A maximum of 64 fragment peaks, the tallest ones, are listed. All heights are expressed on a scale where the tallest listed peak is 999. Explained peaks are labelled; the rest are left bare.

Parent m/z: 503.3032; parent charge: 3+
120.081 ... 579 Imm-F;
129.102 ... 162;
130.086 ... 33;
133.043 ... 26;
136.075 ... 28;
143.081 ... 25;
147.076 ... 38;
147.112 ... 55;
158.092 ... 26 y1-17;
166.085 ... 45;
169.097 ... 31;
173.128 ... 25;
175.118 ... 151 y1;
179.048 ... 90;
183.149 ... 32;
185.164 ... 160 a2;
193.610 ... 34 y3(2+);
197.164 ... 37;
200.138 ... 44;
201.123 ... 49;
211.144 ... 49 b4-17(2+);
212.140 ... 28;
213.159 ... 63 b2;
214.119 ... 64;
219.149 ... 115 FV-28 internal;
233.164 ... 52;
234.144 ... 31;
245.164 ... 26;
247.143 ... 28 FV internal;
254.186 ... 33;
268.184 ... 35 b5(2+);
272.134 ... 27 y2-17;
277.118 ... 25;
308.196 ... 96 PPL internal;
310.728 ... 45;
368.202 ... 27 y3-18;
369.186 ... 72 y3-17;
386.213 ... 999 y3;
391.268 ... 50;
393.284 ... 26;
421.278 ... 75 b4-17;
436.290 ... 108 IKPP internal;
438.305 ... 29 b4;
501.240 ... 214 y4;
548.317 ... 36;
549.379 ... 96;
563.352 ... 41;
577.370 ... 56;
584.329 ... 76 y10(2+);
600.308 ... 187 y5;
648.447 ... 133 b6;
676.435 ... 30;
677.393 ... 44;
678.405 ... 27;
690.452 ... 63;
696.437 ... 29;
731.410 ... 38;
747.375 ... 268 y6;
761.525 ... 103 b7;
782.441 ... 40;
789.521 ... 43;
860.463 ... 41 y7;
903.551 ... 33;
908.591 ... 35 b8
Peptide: VIKPPLIFVDPNR 99%
Modifications: none
Molecular formula: C72H118N18O17
Calculated mass: 1506.8922 Da
Precursor mass error: -3.0 ppm
Protein: Treacle protein (TCOF1, Q13428)
Location: 954-966
Taxon: Homo sapiens
Measured neutral mass: 1506.888 Da
Order taken from the database: V1-I2, P11-N12

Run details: The sample material stems from Homo sapiens. Sample details: strain: K562; treatment: none (nuclear proteome); extract: nuclear extract, FASP digest; method: label-free, SAX fractionation; fraction: SAX pH 11. How were the ions fragmented? By HCD.